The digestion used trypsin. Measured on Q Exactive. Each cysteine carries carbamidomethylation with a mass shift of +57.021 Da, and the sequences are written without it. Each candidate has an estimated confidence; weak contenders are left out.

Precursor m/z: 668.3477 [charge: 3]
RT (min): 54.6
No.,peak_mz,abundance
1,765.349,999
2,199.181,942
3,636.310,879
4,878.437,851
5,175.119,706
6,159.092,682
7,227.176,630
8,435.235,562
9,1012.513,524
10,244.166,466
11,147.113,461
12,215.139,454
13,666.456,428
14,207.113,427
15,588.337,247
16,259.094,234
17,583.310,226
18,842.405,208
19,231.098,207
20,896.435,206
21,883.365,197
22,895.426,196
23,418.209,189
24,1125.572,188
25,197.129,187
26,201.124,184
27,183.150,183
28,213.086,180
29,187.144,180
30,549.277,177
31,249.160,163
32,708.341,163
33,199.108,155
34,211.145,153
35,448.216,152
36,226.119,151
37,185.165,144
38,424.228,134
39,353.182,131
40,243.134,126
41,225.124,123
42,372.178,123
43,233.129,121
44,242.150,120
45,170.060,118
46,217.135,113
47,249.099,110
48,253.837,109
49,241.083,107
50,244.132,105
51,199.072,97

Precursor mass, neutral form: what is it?
With 1.00728 as the proton mass, (m/z − 1.00728) × 3 = 2002.021 Da.

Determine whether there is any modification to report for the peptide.
None to report.

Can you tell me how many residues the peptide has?
Peptide length = 17 residues.

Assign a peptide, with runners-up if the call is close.
1. KDPELWGSVLLESNPYR [very high]

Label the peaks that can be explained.
y6	765.349
int LL-CO	199.181
y5	636.310
y7	878.437
y1	175.119
immonium W	159.092
int LL	227.176
y3	435.235
b9	1012.513
int EL-CO	215.139
b5	583.310
b8-H2O+i	896.435
b8-H2O	895.426
y3-NH3	418.209
int DP	213.086
y4	549.277
b8-H2O^2	448.216
b2-H2O	226.119
int EL	243.134
int EL-H2O	225.124
b2	244.132

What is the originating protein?
Clathrin heavy chain 1 (Cltc, Q68FD5), residues 951 to 967 (not unique: other genes encoding it, 1).